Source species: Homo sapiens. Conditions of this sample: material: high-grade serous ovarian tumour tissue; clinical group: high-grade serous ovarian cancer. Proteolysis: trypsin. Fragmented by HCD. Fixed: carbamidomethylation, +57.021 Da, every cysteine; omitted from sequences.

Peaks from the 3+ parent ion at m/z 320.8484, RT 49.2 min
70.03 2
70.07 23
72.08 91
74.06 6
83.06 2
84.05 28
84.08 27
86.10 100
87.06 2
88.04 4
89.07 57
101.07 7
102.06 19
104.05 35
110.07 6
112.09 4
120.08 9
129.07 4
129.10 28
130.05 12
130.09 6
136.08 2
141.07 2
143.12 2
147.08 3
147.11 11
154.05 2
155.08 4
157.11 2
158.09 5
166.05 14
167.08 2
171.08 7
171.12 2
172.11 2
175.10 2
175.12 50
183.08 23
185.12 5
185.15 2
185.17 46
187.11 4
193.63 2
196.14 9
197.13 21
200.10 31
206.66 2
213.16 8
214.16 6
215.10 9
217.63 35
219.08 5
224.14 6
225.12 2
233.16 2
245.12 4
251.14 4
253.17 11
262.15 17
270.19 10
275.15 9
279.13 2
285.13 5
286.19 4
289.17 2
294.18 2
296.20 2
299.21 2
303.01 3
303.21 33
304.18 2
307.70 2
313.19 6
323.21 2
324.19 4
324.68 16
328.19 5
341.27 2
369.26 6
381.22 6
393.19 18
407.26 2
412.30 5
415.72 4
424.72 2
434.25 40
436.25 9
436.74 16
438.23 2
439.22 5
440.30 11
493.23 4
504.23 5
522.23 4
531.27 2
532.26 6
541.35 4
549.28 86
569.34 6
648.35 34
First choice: AQLVDMKR
Est. probability: 0.99
Alternatives: none
Modified residues: none
Error: +1.2 ppm
Protein match: Fibrinogen alpha chain (FGA, P02671)
Protein positions: 161-168
Observed mass: 959.523 Da
Peak assignments: 72.08 V immonium | 84.05 Q-NH3 immonium | 84.08 K-NH3 immonium | 86.10 L/I immonium | 88.04 D immonium | 101.07 Q immonium | 104.05 M immonium | 112.09 R-NH3 immonium | 157.11 y1-H2O | 158.09 y1-NH3 | 172.11 a2 | 175.12 y1 | 183.08 b2-NH3 | 185.17 internal LV-CO | 187.11 internal VD-CO | 200.10 b2 | 213.16 internal LV | 215.10 internal VD | 217.63 y3++ | 275.15 y4++ | 286.19 y2-NH3 | 303.21 y2 | 313.19 b3 | 324.68 y5++ | 328.19 internal LVD | 381.22 y6++ | 434.25 y3 | 436.25 y7-H2O++ | 436.74 y7-NH3++ | 531.27 y4-H2O | 532.26 y4-NH3 | 549.28 y4 | 648.35 y5